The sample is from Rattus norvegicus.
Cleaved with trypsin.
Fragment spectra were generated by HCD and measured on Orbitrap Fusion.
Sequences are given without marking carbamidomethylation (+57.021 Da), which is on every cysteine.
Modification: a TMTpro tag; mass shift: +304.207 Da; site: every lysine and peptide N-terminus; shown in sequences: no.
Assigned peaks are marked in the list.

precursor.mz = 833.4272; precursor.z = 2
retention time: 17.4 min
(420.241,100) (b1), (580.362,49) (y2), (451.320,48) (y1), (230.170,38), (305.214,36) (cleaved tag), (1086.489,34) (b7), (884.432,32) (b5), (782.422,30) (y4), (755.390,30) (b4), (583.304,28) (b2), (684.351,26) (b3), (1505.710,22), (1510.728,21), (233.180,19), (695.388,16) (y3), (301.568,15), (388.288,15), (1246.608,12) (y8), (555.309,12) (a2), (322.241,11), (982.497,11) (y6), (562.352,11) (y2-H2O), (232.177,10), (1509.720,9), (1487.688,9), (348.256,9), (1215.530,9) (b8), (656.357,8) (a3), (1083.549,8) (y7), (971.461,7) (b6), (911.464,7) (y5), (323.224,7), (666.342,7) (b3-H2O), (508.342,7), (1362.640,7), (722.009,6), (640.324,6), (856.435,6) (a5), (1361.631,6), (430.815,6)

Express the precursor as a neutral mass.
It comes to 1664.840 Da, via (m/z − 1.00728) × 2.

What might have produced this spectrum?
DYTAESDEK
Probability correct: 99%